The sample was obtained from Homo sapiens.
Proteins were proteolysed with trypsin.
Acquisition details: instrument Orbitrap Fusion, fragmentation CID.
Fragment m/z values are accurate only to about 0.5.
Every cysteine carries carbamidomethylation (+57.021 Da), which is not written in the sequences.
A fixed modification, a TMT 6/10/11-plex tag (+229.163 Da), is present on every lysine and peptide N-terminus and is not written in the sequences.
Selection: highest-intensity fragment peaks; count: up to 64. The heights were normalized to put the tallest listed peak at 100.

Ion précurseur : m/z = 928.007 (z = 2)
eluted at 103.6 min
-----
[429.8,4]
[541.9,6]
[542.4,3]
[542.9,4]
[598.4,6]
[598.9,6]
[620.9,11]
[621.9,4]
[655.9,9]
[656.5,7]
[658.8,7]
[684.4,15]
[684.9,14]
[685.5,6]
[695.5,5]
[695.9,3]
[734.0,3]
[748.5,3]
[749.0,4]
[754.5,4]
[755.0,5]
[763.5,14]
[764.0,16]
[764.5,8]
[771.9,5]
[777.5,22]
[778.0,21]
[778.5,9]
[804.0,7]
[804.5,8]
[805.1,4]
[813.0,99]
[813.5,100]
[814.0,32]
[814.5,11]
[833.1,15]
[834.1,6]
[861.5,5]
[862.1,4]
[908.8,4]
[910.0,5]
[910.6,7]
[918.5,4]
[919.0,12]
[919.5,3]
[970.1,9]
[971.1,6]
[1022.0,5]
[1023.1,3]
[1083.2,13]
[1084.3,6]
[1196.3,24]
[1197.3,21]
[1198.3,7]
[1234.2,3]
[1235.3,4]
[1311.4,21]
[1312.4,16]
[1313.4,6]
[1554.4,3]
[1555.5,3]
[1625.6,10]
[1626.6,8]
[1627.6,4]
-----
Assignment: LYDLVHLLDGWAPN
Probability correct: 0.99
Modified residues: only the fixed ones
Theoretical neutral mass: 1853.9879 Da
Residues the ladder does not order: L1-D3, P13-N14
Annotated peaks:
813.5,b12^2+
1196.3,b8
777.5,b11^2+
1311.4,b9
1197.3,b8 M+1
1312.4,b9 M+1
833.1,b5
684.4,b10^2+
1083.2,b7
620.9,b3
1625.6,b12
970.1,b6
655.9,b9^2+
1626.6,b12 M+1
658.8,y6
834.1,b5 M+1
1084.3,b7 M+1
971.1,b6 M+1
755.0,y7-NH3
771.9,y7
1022.0,y9
621.9,b3 M+1
1234.2,y11
1554.4,b11
1555.5,b11 M+1
734.0,b4
1023.1,y9 M+1